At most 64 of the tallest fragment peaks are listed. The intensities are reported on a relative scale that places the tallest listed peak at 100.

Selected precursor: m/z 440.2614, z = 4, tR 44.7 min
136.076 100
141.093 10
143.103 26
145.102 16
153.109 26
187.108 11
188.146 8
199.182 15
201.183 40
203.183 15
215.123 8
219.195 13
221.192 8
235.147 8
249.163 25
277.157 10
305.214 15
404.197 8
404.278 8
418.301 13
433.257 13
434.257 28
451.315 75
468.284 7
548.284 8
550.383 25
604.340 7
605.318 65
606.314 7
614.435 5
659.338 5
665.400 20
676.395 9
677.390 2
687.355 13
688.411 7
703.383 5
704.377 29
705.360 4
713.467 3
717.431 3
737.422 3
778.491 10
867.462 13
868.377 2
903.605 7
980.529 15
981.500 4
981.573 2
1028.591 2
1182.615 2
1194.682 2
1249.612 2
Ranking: {"[+304.2054]-ENGVYLIDVK[+304.2054]": "high, 99%"}
PTMs: an iTRAQ 8-plex tag on the N-terminus and an iTRAQ 8-plex tag on K10
Formula: C66[13C]14H132N18[15N]2O23
Calculated mass: 1757.0185 Da
Error: -1.1 ppm
Share of listed intensity explained: 51%
Cleavages seen: 9 of 9
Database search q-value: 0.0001
From protein: Filamin-A (FLNA, P21333)
Residues: 2396-2405
Neutral mass: 1757.016 Da
Peak annotations: {"immonium Y": 136.08, "b1": 434.26, "y1": 451.32, "b2": 548.28, "y2": 550.38, "b3": 605.32, "y3": 665.40, "b4-NH3": 687.36, "b4": 704.38, "y4": 778.49, "b5": 867.46, "b6": 980.53}

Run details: Taxon: Homo sapiens. Enzyme: trypsin. Mass spectrometer used: TripleTOF 5600.